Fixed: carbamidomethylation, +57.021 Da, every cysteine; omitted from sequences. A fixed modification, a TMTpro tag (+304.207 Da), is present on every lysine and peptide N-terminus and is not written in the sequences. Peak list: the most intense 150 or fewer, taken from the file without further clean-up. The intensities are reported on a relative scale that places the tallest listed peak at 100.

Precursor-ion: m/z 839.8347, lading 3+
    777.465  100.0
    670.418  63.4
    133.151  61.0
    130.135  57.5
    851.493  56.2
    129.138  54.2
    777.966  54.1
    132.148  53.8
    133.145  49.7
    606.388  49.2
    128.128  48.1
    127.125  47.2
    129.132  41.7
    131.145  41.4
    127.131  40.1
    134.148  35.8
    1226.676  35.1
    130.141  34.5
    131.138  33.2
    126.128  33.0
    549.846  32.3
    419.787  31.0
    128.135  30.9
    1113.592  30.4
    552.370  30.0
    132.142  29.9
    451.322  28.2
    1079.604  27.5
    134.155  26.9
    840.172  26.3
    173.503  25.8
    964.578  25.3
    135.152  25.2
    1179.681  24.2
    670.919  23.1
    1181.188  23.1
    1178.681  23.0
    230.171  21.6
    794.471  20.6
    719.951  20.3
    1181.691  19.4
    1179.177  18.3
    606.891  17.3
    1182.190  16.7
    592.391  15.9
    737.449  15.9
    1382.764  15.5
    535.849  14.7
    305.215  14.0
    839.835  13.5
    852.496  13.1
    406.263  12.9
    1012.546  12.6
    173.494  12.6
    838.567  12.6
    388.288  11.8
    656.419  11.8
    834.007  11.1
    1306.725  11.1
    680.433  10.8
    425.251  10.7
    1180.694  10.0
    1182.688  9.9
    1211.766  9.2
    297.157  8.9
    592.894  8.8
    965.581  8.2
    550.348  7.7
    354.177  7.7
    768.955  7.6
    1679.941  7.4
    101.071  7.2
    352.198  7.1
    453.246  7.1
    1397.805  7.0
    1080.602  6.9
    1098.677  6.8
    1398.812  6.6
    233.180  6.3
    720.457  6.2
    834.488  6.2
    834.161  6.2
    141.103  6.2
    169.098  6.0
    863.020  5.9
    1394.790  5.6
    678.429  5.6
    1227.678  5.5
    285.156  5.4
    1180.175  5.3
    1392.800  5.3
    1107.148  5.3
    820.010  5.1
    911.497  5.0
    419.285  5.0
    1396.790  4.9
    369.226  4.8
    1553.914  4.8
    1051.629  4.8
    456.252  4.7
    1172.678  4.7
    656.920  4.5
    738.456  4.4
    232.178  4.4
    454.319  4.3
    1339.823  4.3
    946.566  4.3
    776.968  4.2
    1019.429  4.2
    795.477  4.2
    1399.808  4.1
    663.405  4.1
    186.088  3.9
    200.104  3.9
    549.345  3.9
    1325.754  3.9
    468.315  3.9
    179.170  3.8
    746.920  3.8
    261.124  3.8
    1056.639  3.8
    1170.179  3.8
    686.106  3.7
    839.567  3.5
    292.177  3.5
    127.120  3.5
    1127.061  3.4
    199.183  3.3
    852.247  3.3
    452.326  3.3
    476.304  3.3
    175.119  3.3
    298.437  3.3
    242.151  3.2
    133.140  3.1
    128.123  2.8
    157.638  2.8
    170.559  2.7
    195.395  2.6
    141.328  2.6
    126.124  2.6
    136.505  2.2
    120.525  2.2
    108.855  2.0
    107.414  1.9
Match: TKPYIQVDIGGGQTK (confidence 99%)
Modifications: only the fixed ones | Calculated mass: 2516.4784 Da | Error: +1.5 ppm | Matched intensity: 75% | Bonds covered: 14 of 14 | Source protein: Endoplasmic reticulum chaperone BiP (Hspa5, P20029) | Position in protein: 125-139 | Measured neutral mass: 2516.482 Da | Stretches of unproven order: none
Fragment annotation:
m/z 101.071: imm. Q
m/z 126.124: reporter ion
m/z 126.128: reporter ion
m/z 127.120: reporter ion
m/z 127.125: reporter ion
m/z 127.131: reporter ion
m/z 128.123: reporter ion
m/z 128.128: reporter ion
m/z 128.135: reporter ion
m/z 129.132: reporter ion
m/z 129.138: reporter ion
m/z 130.135: reporter ion
m/z 130.141: reporter ion
m/z 131.138: reporter ion
m/z 131.145: reporter ion
m/z 132.142: reporter ion
m/z 132.148: reporter ion
m/z 133.140: reporter ion
m/z 133.145: reporter ion
m/z 133.151: reporter ion
m/z 134.148: reporter ion
m/z 134.155: reporter ion
m/z 135.152: reporter ion
m/z 186.088: int GQ
m/z 242.151: int IQ
m/z 261.124: int PY
m/z 285.156: int IGGG
m/z 305.215: intact tag
m/z 369.226: y4(2+)
m/z 406.263: b1
m/z 419.787: b2(2+)
m/z 451.322: y1
m/z 452.326: y1 13C
m/z 468.315: b3(2+)
m/z 549.846: b4(2+)
m/z 550.348: b4(2+) 13C
m/z 552.370: y2
m/z 606.388: b5(2+)
m/z 606.891: b5(2+) 13C
m/z 663.405: y3-NH3
m/z 670.418: b6(2+)
m/z 670.919: b6(2+) 13C
m/z 680.433: y3
m/z 719.951: b7(2+)
m/z 720.457: b7(2+) 13C
m/z 737.449: y4
m/z 738.456: y4 13C
m/z 768.955: b8-NH3(2+)
m/z 777.465: b8(2+)
m/z 777.966: b8(2+) 13C
m/z 794.471: y5
m/z 795.477: y5 13C
m/z 834.007: b9(2+)
m/z 834.161: precursor-NH3(3+)
m/z 834.488: precursor-NH3(3+) 13C
m/z 839.835: precursor(3+)
m/z 840.172: precursor(3+) 13C
m/z 851.493: y6
m/z 852.496: y6 13C
m/z 946.566: y7-H2O
m/z 964.578: y7
m/z 965.581: y7 13C
m/z 1079.604: y8
m/z 1080.602: y8 13C
m/z 1098.677: b4
m/z 1178.681: y9
m/z 1179.681: y9 13C
m/z 1180.694: y9 13C2
m/z 1211.766: b5
m/z 1306.725: y10
m/z 1339.823: b6
m/z 1553.914: b8
m/z 1679.941: y13

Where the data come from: The specimen is from Mus musculus. Digestion protease: trypsin. The mass spectrometer used was Orbitrap Fusion, with HCD as the fragmentation method.